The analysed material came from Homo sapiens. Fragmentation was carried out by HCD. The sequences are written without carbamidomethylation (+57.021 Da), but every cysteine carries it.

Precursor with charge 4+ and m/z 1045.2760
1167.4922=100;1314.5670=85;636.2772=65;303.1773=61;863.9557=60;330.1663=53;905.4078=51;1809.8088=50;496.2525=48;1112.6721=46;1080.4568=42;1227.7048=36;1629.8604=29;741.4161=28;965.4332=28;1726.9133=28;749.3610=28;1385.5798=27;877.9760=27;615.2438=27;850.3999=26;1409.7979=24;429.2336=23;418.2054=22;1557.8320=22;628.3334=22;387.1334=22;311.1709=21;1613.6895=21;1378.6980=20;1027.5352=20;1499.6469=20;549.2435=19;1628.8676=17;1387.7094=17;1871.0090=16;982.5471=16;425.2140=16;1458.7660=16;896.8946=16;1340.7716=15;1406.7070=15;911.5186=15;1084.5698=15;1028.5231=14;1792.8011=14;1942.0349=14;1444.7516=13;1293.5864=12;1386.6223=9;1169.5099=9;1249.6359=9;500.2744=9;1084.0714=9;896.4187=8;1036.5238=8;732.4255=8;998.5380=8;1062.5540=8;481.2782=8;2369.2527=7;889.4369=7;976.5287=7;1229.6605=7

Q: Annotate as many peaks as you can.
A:
303.1773  y2
418.2054  y3
549.2435  y4
636.2772  y5
749.3610  y6
850.3999  y7
965.4332  y8
1080.4568  y9
1167.4922  y10
1314.5670  y11
1385.5798  y12
1499.6469  y13
1613.6895  y14
1809.8088  y16
905.4078  y16++
330.1663  b3
429.2336  b4
500.2744  b5
628.3334  b6
741.4161  b7
911.5186  b9
982.5471  b10
1409.7979  b14
1036.5238  b20++
2369.2527  b23
1792.8011  y16-NH3
896.8946  y16-NH3++
1027.5352  b20-H2O++
1084.0714  b21-H2O++
1084.5698  b21-NH3++
311.1709  internal-PVN
425.2140  internal-PVNN
496.2525  internal-PVNNA

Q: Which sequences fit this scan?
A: TDLVAQLGLASALRPDGEYTLLAPVNNAFSDDTLSMDQR
Reliability: very high, 99%